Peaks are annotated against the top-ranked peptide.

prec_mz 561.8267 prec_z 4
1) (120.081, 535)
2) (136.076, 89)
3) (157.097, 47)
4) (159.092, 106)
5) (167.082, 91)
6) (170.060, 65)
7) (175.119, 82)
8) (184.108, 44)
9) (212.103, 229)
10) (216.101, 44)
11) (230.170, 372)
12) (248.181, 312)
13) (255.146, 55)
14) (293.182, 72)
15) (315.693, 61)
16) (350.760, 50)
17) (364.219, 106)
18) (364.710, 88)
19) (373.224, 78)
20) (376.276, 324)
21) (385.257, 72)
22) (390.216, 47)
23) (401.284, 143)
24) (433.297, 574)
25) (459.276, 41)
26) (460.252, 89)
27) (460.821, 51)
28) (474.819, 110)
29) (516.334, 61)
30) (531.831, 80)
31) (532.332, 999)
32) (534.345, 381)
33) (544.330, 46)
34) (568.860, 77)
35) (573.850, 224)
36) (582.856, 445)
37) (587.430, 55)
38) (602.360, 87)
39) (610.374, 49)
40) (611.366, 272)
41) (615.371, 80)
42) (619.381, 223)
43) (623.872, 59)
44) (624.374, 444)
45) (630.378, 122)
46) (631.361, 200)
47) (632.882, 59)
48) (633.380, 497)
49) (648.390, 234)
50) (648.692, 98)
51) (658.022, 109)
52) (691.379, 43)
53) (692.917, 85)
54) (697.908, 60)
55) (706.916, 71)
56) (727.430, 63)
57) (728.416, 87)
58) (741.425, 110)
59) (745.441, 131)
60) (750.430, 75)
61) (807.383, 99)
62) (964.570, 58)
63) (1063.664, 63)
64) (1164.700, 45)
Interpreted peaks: F immonium 120.081 | internal-PN-CO 184.108 | internal-PN 212.103 | cleaved tag 230.170 | y4-H2O++ 315.693 | b2++ 350.760 | y5-H2O++ 364.219 | y5-NH3++ 364.710 | y5++ 373.224 | y1+ 376.276 | b3++ 401.284 | y2+ 433.297 | b4++ 474.819 | y3-H2O+ 516.334 | b5++ 532.332 | y3+ 534.345 | b6-H2O++ 573.850 | b6++ 582.856 | b1+ 587.430 | b7-H2O++ 624.374 | y4-H2O+ 630.378 | y4-NH3+ 631.361 | b7++ 633.380 | y4+ 648.390 | b8-H2O++ 697.908 | b8++ 706.916 | y5-H2O+ 727.430 | y5-NH3+ 728.416 | b9-H2O++ 741.425 | y5+ 745.441 | b9++ 750.430 | b5+ 1063.664 | b6+ 1164.700
Likeliest peptide: (tmt)-K(tmt)LTFDTTFSPNTGK(tmt) [high, 99%]
Modified residues: a TMT 6/10/11-plex tag on the N-terminus, a TMT 6/10/11-plex tag on K1 and a TMT 6/10/11-plex tag on K14
Calculated mass: 2243.2770 Da
Error: +0.3 ppm
Intensity explained: 72%
Cleavages seen: 13 of 13
Source protein: Non-selective voltage-gated ion channel VDAC2 (VDAC2, P45880)
Protein positions: 107-120
Observed mass: 2243.278 Da
Specificity: one end was not made by the enzyme

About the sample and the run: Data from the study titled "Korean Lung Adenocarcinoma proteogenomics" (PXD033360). The origin of the sample is Homo sapiens. Conditions of this sample: material: lung tissue; clinical group: never-smoker lung adenocarcinoma without EGFR or ALK alteration; extract: tryptic peptides, high-pH reversed-phase fraction, global proteome; fraction: 24. The peptides result from digestion with trypsin. The fragmentation method was HCD, and the measurements were made on Q Exactive.